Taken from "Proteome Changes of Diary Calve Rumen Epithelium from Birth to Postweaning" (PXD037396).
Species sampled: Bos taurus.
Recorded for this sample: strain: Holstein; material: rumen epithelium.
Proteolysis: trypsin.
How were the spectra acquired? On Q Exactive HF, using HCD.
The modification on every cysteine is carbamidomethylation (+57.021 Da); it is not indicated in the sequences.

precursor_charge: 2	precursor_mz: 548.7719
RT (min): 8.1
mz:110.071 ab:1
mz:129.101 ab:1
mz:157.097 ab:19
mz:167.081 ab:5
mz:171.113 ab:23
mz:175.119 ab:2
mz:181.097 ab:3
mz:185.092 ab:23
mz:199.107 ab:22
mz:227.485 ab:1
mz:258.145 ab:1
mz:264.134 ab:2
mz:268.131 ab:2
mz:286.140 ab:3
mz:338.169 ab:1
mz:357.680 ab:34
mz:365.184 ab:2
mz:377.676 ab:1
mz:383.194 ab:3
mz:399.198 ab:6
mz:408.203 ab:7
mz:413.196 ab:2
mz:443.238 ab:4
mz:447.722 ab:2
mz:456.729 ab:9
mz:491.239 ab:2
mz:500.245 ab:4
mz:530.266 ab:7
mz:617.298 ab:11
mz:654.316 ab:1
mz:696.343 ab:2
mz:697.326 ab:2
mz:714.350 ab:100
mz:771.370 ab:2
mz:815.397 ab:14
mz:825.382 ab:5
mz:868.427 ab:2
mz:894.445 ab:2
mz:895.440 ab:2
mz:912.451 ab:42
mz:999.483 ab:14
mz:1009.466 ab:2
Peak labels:
175.12,y(1)+
443.24,y(5)+
530.27,y(6)+
617.30,y(7)+
714.35,y(8)+
357.68,y(8)++
815.40,y(9)+
408.20,y(9)++
912.45,y(10)+
456.73,y(10)++
999.48,y(11)+
500.25,y(11)++
185.09,b(2)+
383.19,b(4)+
654.32,b(7)+
696.34,y(8)-H2O+
697.33,y(8)-NH3+
399.20,y(9)-H2O++
894.45,y(10)-H2O+
447.72,y(10)-H2O++
491.24,y(11)-H2O++
167.08,b(2)-H2O+
264.13,b(3)-H2O+
365.18,b(4)-H2O+
157.10,a(2)+
171.11,internal-PT-CO
181.10,internal-PT-H2O
199.11,internal-PT
268.13,internal-SPT-H2O
286.14,internal-SPT
895.44,y(10)-H2O+ 13C
Peptide: PSPTPSSGGGPR - 99%
Modifications: none | Molecular formula: C45H73N15O17 | Theoretical neutral mass: 1095.5309 Da | Precursor mass error: -1.5 ppm | Cleavages seen: 8 of 11 | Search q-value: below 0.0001 | Protein: Protein-glutamine gamma-glutamyltransferase K (TGM1, F1MBB7) | Organism: Bos taurus | Order taken from the database: G8-P11